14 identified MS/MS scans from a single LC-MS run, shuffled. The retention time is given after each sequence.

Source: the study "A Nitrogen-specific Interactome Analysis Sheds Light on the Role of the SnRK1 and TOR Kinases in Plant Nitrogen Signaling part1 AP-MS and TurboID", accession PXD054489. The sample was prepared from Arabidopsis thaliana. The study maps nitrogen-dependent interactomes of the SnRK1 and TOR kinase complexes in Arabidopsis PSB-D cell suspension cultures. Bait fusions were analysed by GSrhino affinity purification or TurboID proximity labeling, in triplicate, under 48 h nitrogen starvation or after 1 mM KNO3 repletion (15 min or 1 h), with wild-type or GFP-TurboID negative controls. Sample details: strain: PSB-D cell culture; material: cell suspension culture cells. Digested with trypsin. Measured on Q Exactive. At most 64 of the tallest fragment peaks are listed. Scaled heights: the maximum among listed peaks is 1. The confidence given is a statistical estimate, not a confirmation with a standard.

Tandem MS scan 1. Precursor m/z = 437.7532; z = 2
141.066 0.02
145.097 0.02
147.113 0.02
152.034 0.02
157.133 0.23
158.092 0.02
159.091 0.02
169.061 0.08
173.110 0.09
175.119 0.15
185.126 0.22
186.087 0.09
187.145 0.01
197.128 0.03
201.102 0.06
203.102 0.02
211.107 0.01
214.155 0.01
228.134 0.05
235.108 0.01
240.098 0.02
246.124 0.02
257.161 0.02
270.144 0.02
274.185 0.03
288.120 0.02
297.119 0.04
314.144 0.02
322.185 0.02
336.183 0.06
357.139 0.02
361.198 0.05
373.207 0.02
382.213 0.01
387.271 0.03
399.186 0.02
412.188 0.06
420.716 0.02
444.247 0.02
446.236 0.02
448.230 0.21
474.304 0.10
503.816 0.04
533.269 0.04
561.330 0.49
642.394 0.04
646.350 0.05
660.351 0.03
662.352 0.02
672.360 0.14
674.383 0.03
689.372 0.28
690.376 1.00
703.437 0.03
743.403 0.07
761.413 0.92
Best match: IAESSLVR
P(correct): 0.99
Peak assignments: {"y6": 690.376, "y7": 761.413, "y5": 561.330, "a2": 157.133, "b2": 185.126, "y1": 175.119, "y6-H2O": 672.360, "y4": 474.304, "y7-H2O": 743.403, "y2": 274.185, "y3": 387.271, "y1-NH3": 158.092, "y2-NH3": 257.161, "internal AES": 288.120}
RT: 22.8 min

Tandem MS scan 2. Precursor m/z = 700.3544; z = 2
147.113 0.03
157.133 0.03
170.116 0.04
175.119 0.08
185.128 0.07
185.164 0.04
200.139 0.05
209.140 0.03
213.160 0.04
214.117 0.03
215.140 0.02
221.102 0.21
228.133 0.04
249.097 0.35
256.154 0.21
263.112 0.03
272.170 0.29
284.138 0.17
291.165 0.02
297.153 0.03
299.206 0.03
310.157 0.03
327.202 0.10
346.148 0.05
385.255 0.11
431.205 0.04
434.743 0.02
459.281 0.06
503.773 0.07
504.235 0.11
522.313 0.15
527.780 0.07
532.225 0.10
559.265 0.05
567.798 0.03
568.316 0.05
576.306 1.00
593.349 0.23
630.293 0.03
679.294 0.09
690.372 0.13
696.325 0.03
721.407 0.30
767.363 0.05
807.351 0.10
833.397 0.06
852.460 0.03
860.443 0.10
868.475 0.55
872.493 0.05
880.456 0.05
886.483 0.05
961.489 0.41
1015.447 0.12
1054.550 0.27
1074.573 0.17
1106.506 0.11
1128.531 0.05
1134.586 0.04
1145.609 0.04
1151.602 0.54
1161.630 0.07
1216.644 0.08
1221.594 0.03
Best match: [Gln->pyro-Glu]-QHPWFQAHLPR
P(correct): 0.99
Peak assignments: {"y9^2": 576.306, "y7": 868.475, "y9": 1151.602, "b2": 249.097, "y6": 721.407, "y2": 272.170, "y8": 1054.550, "y5": 593.349, "a2": 221.102, "internal PW": 284.138, "y4": 522.313, "b8": 1015.447, "y3": 385.255, "a4": 504.235, "b4": 532.225, "b6": 807.351, "b5": 679.294, "y1": 175.119, "y8^2": 527.780, "b3": 346.148, "internal PWFQ": 559.265, "b9": 1128.531, "internal PWFQAH": 767.363, "internal PWF": 431.205, "y9-NH3": 1134.586, "y9-NH3^2": 567.798, "y7^2": 434.743}
RT: 37.6 min

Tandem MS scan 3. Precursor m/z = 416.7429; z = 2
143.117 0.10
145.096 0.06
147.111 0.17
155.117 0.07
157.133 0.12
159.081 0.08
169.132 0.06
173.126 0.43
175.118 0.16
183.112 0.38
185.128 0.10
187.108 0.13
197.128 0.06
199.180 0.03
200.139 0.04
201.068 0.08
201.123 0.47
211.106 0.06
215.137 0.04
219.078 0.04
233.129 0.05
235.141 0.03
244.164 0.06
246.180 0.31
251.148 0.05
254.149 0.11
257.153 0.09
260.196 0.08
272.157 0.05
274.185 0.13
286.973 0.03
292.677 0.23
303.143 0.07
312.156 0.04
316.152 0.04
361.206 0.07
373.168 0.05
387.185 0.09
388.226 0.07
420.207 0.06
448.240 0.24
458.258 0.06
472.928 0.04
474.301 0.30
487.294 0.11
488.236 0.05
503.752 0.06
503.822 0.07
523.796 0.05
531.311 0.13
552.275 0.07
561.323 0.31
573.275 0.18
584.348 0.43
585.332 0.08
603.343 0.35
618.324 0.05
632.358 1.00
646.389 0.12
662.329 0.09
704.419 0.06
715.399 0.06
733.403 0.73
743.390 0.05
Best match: VTALSDVK
P(correct): 0.99
Peak assignments: {"y6": 632.358, "y7": 733.403, "b2": 201.123, "a2": 173.126, "b2-H2O": 183.112, "y2": 246.180, "y5": 561.323, "y4": 448.240, "y1": 147.111, "internal AL-CO": 157.133, "b3-H2O": 254.149, "internal AL": 185.128, "internal ALSD": 387.185, "y3": 361.206, "a3": 244.164, "y7-H2O": 715.399, "b3": 272.157}
RT: 21.7 min

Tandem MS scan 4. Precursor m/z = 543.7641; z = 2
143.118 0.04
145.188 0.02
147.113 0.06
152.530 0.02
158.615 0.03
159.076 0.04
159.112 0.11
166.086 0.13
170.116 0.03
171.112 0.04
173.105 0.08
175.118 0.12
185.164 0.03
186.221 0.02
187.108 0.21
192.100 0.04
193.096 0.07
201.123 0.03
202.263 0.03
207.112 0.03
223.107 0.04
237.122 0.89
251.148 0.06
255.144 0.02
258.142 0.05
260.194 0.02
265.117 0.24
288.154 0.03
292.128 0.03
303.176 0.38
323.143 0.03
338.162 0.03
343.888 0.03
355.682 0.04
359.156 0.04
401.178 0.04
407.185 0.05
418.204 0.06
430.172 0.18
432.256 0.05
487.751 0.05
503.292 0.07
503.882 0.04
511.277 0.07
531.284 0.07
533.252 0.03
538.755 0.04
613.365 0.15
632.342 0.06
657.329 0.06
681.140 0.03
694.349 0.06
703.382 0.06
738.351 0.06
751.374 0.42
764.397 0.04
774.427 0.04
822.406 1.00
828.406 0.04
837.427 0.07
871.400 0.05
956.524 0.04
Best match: TYAGYLDQR
P(correct): 0.99
Peak assignments: {"y7": 822.406, "a2": 237.122, "y6": 751.374, "y2": 303.176, "b2": 265.117, "y1": 175.118, "y4": 531.284, "y5": 694.349, "y3": 418.204, "y3-NH3": 401.178, "internal YAG": 292.128}
RT: 26.3 min

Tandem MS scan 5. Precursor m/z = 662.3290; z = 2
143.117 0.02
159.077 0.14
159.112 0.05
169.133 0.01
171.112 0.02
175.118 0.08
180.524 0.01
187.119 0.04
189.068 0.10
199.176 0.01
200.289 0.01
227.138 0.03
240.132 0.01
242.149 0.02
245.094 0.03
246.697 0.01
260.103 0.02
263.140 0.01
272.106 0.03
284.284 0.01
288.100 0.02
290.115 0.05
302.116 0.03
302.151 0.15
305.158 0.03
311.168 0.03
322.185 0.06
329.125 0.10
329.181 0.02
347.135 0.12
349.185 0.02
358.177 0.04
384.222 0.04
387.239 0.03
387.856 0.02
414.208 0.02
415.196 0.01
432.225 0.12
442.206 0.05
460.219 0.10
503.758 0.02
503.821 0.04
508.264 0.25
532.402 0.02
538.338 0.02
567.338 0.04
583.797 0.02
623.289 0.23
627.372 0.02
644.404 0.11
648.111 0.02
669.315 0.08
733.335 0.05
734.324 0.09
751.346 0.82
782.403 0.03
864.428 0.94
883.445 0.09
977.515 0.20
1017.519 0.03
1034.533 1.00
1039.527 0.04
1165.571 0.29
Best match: SAMGLIQDWFR
P(correct): 0.99
Peak assignments: {"y8": 1034.533, "y6": 864.428, "y5": 751.346, "y9": 1165.571, "y3": 508.264, "y4": 623.289, "y7": 977.515, "internal MGL": 302.151, "b2": 159.077, "b4": 347.135, "a5": 432.225, "b4-H2O": 329.125, "internal MG": 189.068, "b5": 460.219, "y5-NH3": 734.324, "y1": 175.118, "y2": 322.185, "b3": 290.115, "b5-H2O": 442.206, "y5-H2O": 733.335, "b3-H2O": 272.106, "y2-NH3": 305.158, "internal AMG": 260.103, "internal GL": 171.112, "internal IQ": 242.149, "internal GL-CO": 143.117}
RT: 46.4 min

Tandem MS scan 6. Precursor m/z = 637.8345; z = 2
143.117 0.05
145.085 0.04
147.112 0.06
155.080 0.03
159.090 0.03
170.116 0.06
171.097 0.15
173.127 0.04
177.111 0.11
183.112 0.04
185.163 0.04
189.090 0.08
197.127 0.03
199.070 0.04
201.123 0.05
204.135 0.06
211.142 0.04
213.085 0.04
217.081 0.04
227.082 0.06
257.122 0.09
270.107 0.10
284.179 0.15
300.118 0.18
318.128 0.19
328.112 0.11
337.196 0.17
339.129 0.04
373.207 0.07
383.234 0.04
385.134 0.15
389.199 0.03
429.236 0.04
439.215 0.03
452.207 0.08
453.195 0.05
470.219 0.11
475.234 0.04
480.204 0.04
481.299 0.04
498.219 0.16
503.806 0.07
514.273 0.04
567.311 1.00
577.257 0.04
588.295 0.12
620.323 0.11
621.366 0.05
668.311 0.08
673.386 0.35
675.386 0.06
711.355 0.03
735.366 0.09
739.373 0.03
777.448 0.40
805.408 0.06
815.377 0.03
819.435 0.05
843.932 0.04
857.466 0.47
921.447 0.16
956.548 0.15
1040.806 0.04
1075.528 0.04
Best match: GPDDLPIPPPEK
P(correct): 0.99
Peak assignments: {"y5": 567.311, "y7": 777.448, "b5": 498.219, "b4": 385.134, "a5": 470.219, "internal PDD": 328.112, "b3": 270.107, "y3": 373.207, "y1": 147.112, "b8": 805.408, "b5-H2O": 480.204, "b6-H2O": 577.257, "b2": 155.080}
RT: 35.7 min

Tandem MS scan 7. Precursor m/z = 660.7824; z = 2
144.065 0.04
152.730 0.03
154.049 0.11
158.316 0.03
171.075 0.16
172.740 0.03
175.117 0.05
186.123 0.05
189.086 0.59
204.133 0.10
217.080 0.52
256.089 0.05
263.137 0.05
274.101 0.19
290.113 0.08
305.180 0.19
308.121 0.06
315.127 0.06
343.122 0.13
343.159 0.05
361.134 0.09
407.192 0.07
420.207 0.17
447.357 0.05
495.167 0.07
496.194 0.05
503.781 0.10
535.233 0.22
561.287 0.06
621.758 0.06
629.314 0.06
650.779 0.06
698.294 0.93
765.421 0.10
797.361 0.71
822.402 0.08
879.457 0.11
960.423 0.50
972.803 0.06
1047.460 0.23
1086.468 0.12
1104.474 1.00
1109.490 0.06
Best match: SEGSYVYDDTGK
P(correct): 0.99
Peak assignments: {"y10": 1104.474, "y6": 698.294, "y7": 797.361, "a2": 189.086, "b2": 217.080, "y8": 960.423, "y9": 1047.460, "y5": 535.233, "y3": 305.180, "b3": 274.101, "y4": 420.207, "b4-H2O": 343.122, "y10-H2O": 1086.468, "y2": 204.133, "b4": 361.134, "internal GSY-H2O": 290.113, "internal GSYV": 407.192, "internal YDDT": 495.167, "internal GSY": 308.121, "internal YV": 263.137, "y2-H2O": 186.123, "b3-H2O": 256.089}
RT: 19.9 min

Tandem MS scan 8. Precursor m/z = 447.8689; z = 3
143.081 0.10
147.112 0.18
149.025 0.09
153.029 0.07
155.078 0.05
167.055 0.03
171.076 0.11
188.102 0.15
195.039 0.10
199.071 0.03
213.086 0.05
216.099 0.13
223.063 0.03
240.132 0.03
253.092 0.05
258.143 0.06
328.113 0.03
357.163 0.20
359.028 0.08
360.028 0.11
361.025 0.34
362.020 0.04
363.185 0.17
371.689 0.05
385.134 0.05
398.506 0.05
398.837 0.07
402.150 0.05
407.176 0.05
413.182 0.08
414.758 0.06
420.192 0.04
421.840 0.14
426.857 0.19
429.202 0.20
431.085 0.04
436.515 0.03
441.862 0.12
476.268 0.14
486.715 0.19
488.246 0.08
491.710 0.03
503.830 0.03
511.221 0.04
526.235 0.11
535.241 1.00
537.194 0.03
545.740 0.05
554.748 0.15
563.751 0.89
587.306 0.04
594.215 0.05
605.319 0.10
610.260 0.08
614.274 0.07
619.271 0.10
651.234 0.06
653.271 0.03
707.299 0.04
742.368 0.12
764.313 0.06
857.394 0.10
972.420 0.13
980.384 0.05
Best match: NTGPDDHEISEK
P(correct): 0.99
Peak assignments: {"y9^2": 535.241, "y10^2": 563.751, "y7^2": 429.202, "y9^3": 357.163, "y8^2": 486.715, "y1": 147.112, "y3": 363.185, "a2": 188.102, "y10-H2O^2": 554.748, "y4": 476.268, "b2": 216.099, "y8": 972.420, "y6": 742.368, "prec-H2O^3": 441.862, "y9-H2O^2": 526.235, "y7": 857.394, "y11^2": 614.274, "y2-H2O": 258.143, "y6^2": 371.689, "internal DH": 253.092, "internal PD": 213.086, "internal GPDD": 385.134, "internal PDDHE": 594.215, "y7-H2O^2": 420.192, "y5-H2O": 587.306, "internal PDDHEI": 707.299, "internal PDD": 328.113, "b2-NH3": 199.071}
RT: 14.8 min

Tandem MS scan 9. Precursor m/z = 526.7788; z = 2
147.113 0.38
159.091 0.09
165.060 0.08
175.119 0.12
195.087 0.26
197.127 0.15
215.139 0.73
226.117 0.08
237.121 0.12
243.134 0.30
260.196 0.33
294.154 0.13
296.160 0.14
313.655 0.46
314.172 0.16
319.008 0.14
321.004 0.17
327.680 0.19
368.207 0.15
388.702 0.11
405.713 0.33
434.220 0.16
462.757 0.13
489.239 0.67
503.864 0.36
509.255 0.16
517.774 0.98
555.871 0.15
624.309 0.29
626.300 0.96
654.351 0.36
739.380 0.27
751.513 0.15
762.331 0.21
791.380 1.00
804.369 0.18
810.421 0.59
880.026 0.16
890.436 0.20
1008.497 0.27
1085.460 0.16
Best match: EIALHGGGGNK
P(correct): 0.98
Peak assignments: {"prec-H2O^2": 517.774, "y7": 626.300, "a2": 215.139, "y6": 489.239, "y9": 810.421, "y7^2": 313.655, "y1": 147.113, "y9^2": 405.713, "b2": 243.134, "y8": 739.380, "internal HG": 195.087, "b3": 314.172, "b3-H2O": 296.160}
RT: 15.4 min

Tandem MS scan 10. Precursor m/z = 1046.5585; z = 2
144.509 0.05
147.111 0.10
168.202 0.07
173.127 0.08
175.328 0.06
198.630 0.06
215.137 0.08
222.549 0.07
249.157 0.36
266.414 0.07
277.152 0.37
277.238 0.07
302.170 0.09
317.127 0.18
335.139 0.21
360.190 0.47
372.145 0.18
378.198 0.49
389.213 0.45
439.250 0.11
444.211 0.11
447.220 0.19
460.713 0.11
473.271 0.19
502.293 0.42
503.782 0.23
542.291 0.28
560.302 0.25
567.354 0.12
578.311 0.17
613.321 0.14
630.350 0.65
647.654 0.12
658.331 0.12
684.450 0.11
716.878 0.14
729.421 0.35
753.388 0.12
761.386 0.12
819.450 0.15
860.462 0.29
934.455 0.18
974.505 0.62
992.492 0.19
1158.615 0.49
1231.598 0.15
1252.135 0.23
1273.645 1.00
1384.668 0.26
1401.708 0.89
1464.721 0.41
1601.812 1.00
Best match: YLTLSLQDIANMVQLGNAK
P(correct): 0.99
Peak assignments: {"y15": 1601.812, "y12": 1273.645, "y13": 1401.708, "y6": 630.350, "y9": 974.505, "y11": 1158.615, "b3": 378.198, "b3-H2O": 360.190, "y4": 389.213, "y5": 502.293, "b2": 277.152, "a2": 249.157, "y7": 729.421, "y8": 860.462, "y13-NH3": 1384.668, "b5-H2O": 560.302, "b4-H2O": 473.271, "internal ANM": 317.127, "b5": 578.311, "b7": 819.450, "y6-NH3": 613.321, "y1": 147.111, "internal TLS": 302.170, "internal LT": 215.137}
RT: 47.5 min

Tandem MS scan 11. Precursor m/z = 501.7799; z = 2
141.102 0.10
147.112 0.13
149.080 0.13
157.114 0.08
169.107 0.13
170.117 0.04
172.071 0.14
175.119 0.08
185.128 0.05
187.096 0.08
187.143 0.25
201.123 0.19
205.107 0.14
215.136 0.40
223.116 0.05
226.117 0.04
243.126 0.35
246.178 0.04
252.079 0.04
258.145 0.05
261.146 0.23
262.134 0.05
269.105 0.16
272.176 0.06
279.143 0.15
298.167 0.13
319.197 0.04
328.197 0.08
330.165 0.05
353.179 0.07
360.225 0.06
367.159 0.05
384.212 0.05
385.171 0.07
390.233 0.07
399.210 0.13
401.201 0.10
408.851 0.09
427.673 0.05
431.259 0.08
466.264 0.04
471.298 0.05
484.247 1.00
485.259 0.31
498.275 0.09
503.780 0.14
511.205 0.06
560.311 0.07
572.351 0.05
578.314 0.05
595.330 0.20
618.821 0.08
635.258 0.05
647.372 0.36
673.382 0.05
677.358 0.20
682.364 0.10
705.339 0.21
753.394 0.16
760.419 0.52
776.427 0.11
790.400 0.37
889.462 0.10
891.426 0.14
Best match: LESIEAVNK
P(correct): 0.90
Peak assignments: {"y7": 760.419, "a2": 215.136, "y1": 147.112, "y8": 889.462, "y4": 431.259, "y6-H2O^2": 328.197, "y5": 560.311, "y3": 360.225, "y6": 673.382, "b3": 330.165}
RT: 24.9 min

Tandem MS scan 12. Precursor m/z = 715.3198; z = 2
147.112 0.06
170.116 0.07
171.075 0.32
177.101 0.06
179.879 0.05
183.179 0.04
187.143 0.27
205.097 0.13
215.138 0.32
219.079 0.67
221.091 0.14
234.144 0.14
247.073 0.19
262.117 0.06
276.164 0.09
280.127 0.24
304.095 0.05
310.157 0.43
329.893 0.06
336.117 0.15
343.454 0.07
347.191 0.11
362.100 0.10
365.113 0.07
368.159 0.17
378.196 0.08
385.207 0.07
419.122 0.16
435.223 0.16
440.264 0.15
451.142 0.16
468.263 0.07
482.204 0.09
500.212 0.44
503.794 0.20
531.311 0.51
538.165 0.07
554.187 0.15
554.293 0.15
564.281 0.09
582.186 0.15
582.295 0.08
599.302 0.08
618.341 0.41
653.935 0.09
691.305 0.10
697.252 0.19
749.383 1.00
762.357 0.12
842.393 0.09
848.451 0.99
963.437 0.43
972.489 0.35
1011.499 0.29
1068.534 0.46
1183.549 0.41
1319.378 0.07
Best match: DMDGYVMSPSLSK
P(correct): 0.99
Peak assignments: {"y7": 749.383, "y8": 848.451, "a2": 219.079, "y5": 531.311, "y10": 1068.534, "y6": 618.341, "y11": 1183.549, "b2": 247.073, "b4": 419.122, "a5": 554.187, "internal DGY": 336.117, "b5": 582.186, "internal GY": 221.091, "y2": 234.144, "b3": 362.100, "internal SPSL": 385.207, "y1": 147.112, "internal MDG": 304.095}
RT: 35.8 min

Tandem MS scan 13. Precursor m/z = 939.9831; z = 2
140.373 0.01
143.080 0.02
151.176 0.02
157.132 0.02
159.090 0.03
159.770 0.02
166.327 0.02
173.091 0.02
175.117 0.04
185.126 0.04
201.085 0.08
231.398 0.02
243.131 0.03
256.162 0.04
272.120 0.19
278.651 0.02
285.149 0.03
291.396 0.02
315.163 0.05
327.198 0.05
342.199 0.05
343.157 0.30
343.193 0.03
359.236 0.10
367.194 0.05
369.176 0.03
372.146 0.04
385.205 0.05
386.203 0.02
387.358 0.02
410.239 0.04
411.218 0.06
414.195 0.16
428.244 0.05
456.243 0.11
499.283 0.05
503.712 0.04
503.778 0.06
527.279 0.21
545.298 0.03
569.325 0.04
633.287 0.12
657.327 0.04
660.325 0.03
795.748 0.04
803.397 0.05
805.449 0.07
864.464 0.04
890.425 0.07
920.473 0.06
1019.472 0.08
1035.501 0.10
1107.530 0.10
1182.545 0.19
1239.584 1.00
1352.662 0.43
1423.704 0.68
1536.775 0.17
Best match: AEAAIAIGFDDFIADALR
P(correct): 0.99
Peak assignments: {"y11": 1239.584, "y13": 1423.704, "y12": 1352.662, "b4": 343.157, "b6": 527.279, "b3": 272.120, "y14": 1536.775, "b5": 456.243, "y3": 359.236, "y9": 1035.501, "b2": 201.085, "y7": 805.449, "y8": 920.473, "internal EAAI": 385.205, "internal AAIA": 327.198, "a5": 428.244, "a6": 499.283, "a4": 315.163, "internal AAI": 256.162, "internal AI": 185.126, "y1": 175.117, "y5": 545.298, "internal AI-CO": 157.132, "a2": 173.091, "internal AA": 143.080}
RT: 48.1 min

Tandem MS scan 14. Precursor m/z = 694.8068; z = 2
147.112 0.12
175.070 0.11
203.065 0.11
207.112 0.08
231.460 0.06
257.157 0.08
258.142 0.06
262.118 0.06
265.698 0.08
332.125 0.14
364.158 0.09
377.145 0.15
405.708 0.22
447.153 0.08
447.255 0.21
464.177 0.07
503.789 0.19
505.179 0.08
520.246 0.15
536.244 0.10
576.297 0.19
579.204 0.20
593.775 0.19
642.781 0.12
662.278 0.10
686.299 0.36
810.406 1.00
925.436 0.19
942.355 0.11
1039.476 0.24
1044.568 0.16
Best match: DSFNDPHETAQK
P(correct): 0.99
Peak assignments: {"y7": 810.406, "prec-NH3^2": 686.299, "y9": 1039.476, "y7^2": 405.708, "y4": 447.255, "b5": 579.204, "y10^2": 593.775, "y8": 925.436, "y5": 576.297, "y9^2": 520.246, "internal FND": 377.145, "b3-H2O": 332.125, "y1": 147.112, "a2": 175.070, "b2": 203.065, "b8": 942.355, "internal PHETA": 536.244, "internal PHE": 364.158, "b4-NH3": 447.153, "b4": 464.177, "y2-NH3": 258.142, "internal FN": 262.118}
RT: 15.5 min